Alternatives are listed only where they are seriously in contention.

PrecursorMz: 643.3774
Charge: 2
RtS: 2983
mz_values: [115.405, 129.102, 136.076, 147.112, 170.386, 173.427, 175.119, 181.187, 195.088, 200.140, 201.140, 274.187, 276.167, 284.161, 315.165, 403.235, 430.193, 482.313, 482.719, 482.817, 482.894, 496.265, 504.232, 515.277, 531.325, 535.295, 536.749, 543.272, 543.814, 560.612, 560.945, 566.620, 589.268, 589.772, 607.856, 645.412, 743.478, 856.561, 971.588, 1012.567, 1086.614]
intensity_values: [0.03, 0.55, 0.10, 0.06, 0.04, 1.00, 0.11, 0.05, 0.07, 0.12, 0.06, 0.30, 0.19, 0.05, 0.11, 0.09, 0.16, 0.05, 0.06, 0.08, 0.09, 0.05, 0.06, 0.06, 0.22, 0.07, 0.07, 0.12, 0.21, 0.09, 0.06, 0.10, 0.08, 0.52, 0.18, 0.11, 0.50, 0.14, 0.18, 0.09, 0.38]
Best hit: AKDDIVIKEVR
Conf.: very high
Mods: none | Chemical formula: C56H100N16O18 | Theoretical neutral mass: 1284.7402 Da | Precursor mass error: +0.1 ppm | Share of listed intensity explained: 43% | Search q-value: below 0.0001 | Source protein: Bacterial transferase hexapeptide repeat protein (CLOSTASPAR_02667, C0D085) | Protein positions: 215-225 | Species: [Clostridium] asparagiforme | Observed mass: 1284.740 Da
Annotation: 175.119 is y1+; 274.187 is y2+; 531.325 is y4+; 743.478 is y6+; 856.561 is y7+; 971.588 is y8+; 1086.614 is y9+; 543.814 is y9++; 607.856 is y10++; 200.140 is b2+; 315.165 is b3+; 430.193 is b4+; 543.272 is b5+; 1012.567 is b9+; 535.295 is y9-NH3++

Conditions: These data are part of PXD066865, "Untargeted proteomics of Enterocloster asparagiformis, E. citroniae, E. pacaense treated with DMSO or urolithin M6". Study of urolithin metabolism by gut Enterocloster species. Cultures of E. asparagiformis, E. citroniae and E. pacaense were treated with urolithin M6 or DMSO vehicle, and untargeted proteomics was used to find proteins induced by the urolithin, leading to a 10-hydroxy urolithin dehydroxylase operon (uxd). The sample: material: cell lysate; treatment: vehicle (DMSO); time: 4 h. The proteins were cleaved with trypsin. Instrument = Orbitrap Fusion.